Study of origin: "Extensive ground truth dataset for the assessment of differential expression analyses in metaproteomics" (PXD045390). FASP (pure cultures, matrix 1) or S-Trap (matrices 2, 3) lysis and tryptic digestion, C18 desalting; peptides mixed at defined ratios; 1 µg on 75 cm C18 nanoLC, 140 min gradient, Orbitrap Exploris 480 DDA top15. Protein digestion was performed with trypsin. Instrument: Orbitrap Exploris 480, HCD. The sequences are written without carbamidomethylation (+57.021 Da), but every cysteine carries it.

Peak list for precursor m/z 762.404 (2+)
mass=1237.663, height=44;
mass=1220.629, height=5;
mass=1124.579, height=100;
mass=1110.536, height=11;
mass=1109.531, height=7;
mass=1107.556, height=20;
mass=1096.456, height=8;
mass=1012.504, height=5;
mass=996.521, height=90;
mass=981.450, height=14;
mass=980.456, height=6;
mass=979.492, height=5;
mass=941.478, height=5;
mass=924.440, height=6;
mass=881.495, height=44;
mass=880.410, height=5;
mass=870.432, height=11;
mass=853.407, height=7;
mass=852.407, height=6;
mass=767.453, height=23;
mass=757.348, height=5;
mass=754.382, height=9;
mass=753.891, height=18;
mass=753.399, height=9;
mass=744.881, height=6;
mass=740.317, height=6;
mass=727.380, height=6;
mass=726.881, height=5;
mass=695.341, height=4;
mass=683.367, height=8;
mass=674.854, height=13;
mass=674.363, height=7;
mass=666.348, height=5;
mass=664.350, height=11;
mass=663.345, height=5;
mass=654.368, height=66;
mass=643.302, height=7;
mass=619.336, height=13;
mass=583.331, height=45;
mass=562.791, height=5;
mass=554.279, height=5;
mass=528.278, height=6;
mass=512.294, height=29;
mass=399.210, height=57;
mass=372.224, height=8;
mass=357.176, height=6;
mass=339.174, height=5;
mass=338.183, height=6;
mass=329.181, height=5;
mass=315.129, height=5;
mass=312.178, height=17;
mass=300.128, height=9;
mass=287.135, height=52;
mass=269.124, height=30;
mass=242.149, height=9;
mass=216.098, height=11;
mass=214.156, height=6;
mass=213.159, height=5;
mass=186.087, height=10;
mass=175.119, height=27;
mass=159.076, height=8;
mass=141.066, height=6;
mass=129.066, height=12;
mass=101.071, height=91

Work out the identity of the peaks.
175.119: y1 +R; 312.178: y2 +H; 399.210: y3 +S; 512.294: y4 +L; 583.331: y5 +A; 654.368: y6 +A; 767.453: y7 +L; 881.495: y8 +N; 996.521: y9 +D; 1124.579: y10 +Q; 562.791: y10++; 1237.663: y11 +L; 619.336: y11++; 683.367: y12++ +Q; 726.881: y13++ +S; 159.076: b2 +AS; 287.135: b3 +Q; 528.278: b5 +LQ; 643.302: b6 +D; 757.348: b7 +N; 870.432: b8 +L; 1012.504: b10 +AA; 979.492: y9-NH3; 1107.556: y10-NH3; 554.279: y10-NH3++; 1220.629: y11-NH3; 674.363: y12-H2O++; 674.854: y12-NH3++; 141.066: b2-H2O; 269.124: b3-H2O; 740.317: b7-NH3; 853.407: b8-NH3; 924.440: b9-NH3; 753.399: precursor-H2O++; 753.891: precursor-NH3++; 214.156: int. QL-CO; 216.098: int. SQ; 242.149: int. QL; 329.181: int. SQL; 338.183: int. LSH; 357.176: int. LQD; 101.071: imm. Q; 727.380: y13++ M+1

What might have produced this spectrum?
ASQLQDNLAALSHR
Conf.: 99%

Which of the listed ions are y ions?
y1, y2, y3, y4, y5, y6, y7, y8, y9, y10, y11, y12 and y13.

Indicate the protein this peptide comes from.
Aldo-keto oxidoreductase (RL2280, Q1MGZ5, Rhizobium johnstonii), residues 293 to 306; the same sequence is also encoded elsewhere (other genes: 15).

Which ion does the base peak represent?
You are looking at y10 at m/z 1124.579, which corresponds to the last 10 residues (QDNLAALSHR), charge 1+.